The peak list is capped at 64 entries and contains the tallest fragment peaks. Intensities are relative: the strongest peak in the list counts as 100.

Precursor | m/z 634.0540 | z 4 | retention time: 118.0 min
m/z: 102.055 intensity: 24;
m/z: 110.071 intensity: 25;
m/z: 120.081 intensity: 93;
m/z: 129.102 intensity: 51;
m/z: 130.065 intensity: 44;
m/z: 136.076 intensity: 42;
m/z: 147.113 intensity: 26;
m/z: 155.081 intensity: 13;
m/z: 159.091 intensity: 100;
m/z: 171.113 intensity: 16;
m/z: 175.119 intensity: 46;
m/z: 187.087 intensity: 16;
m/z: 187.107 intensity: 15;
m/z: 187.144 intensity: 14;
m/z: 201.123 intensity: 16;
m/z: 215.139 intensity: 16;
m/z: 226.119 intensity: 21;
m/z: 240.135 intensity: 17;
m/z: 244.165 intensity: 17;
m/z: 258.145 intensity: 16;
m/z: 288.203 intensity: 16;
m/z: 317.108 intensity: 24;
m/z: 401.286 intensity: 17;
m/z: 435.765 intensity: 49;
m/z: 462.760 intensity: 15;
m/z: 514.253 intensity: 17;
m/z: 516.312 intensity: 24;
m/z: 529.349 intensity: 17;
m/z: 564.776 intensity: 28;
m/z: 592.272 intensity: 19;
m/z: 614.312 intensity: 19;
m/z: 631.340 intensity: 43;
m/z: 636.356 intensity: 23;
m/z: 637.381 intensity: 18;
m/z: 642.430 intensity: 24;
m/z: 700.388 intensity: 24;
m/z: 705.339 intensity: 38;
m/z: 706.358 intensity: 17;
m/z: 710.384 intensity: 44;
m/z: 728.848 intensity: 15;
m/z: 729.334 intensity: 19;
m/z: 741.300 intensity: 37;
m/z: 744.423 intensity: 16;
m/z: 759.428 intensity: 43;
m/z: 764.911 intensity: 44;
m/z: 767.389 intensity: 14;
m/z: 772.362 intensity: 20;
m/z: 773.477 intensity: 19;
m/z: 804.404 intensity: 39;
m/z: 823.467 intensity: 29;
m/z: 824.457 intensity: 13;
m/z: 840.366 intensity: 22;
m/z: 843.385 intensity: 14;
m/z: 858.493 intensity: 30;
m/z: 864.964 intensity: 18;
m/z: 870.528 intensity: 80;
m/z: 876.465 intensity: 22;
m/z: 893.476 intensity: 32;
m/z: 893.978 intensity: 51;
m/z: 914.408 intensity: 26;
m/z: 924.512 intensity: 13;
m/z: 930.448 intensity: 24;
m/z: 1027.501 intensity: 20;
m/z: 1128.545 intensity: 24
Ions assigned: 147.113 y_1+; 592.272 y_6+; 729.334 y_7+; 843.385 y_8+; 914.408 y_9+; 1027.501 y_10+; 514.253 y_10++; 1128.545 y_11+; 564.776 y_11++; 614.312 y_12++; 728.848 y_14++; 772.362 y_15++; 705.339 b_5+; 804.404 b_6+; 129.102 y_1-H2O+; 187.107 y_2-NH3+; 317.108 SND internal; 102.055 imm. E; 110.071 imm. H; 120.081 imm. F; 159.091 imm. W
Putative IDs:
* KWQFDVWSNDVTLANHMEAGGK [0.99]
PTMs: none; Molecular formula: C113H165N31O34S; Theoretical neutral mass: 2532.1856 Da; Explained intensity: 37%; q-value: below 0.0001; Species: Mus musculus; Residues the ladder does not order: K1-D5, N9-D10, M17-G21

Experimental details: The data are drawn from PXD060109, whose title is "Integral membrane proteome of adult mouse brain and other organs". The sample was prepared from Mus musculus. The sample: genotype: wild type; material: forebrain; extract: integral membrane fraction (carbonate-extracted); time: adult. The protease used was trypsin.